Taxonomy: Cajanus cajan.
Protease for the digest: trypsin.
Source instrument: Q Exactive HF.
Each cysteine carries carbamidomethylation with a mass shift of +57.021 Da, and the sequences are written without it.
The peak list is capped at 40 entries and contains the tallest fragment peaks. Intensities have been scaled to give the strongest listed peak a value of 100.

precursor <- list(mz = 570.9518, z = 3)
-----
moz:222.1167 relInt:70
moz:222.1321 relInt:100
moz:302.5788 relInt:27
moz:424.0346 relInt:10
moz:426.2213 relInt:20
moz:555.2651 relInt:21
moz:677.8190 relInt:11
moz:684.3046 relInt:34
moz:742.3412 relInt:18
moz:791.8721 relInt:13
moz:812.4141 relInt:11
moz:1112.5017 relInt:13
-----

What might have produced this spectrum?
KVELEGENKEEHNR, probability 0.99

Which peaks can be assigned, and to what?
- y5+, 684.30
- y4+, 555.27
- y3+, 426.22
- y12++, 742.34
- y13++, 791.87
- y9+, 1112.50
- y11++, 677.82
- y6+, 812.41

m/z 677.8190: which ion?
Peak m/z 677.8190 -> y11++: the last 11 residues (LEGENKEEHNR), charge 2+.